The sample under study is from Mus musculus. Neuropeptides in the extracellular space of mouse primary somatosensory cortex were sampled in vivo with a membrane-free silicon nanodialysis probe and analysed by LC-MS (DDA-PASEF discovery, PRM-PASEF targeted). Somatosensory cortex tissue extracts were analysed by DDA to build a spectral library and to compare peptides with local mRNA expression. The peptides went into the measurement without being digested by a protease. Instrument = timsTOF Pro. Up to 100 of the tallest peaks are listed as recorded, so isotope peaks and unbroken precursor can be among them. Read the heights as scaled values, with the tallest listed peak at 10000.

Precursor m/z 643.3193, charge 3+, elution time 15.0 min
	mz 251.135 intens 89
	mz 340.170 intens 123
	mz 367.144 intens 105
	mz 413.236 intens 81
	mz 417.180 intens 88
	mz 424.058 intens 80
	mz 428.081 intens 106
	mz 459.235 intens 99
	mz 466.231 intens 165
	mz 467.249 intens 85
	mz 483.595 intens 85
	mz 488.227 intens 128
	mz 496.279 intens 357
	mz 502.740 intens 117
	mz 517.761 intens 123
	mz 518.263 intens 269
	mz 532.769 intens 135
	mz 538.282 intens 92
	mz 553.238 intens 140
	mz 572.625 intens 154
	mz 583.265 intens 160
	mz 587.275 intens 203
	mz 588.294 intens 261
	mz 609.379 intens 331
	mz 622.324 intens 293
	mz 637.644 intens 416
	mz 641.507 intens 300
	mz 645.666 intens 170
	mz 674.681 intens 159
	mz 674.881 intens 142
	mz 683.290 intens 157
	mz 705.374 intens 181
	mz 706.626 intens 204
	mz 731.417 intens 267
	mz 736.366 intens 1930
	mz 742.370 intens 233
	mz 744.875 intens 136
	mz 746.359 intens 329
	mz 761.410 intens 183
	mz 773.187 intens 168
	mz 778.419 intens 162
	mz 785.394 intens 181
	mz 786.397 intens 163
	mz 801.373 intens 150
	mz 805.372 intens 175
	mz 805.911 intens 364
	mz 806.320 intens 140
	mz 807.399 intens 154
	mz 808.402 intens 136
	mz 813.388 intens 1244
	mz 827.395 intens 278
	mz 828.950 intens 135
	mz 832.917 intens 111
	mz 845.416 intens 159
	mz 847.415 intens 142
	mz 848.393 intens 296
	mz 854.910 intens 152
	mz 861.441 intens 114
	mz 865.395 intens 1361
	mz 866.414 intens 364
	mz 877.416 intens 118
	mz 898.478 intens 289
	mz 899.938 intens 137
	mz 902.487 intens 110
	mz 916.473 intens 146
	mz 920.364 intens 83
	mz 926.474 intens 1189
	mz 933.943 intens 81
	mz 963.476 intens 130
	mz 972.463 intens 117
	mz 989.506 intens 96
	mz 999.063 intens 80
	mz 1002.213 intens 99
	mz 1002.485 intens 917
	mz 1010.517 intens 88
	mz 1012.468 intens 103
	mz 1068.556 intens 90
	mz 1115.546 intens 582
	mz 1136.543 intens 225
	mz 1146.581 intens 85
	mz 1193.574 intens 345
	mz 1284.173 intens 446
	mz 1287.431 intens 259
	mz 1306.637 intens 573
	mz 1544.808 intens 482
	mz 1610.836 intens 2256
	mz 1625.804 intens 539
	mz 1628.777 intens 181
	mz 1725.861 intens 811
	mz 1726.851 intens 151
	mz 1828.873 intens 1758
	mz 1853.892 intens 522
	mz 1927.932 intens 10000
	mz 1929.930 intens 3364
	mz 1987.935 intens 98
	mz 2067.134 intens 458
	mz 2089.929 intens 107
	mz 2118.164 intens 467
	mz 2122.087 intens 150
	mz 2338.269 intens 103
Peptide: VCDIRPEIHENYRING
Reliability: confident
PTMs: none
Formula: C82H130N26O26S
Theoretical neutral mass: 1926.9370 Da
Mass error: -0.5 ppm
Intensity explained: 57%
Bonds covered: 8 of 15
Source protein: V-type proton ATPase subunit G 1 (Atp6v1g1, Q9CR51)
Protein positions: 103-118
Order taken from the database: I4-E7, H9-E10, Y12-R13, I14-G16
Assignments: [(488.227, "internal CDIR"), (622.324, "y5"), (637.644, "p-17^3"), (736.366, "y6"), (785.394, "a7"), (786.397, "a7 isotope"), (805.911, "y13^2"), (813.388, "b7"), (847.415, "y7-18"), (848.393, "y7-17"), (854.910, "y14-17^2"), (861.441, "b14-17^2"), (898.478, "a8"), (926.474, "b8"), (1002.485, "y8"), (1115.546, "y9"), (1306.637, "b11"), (1610.836, "y13"), (1625.804, "b13"), (1725.861, "y14"), (1726.851, "y14 isotope"), (1828.873, "y15"), (1927.932, "p")]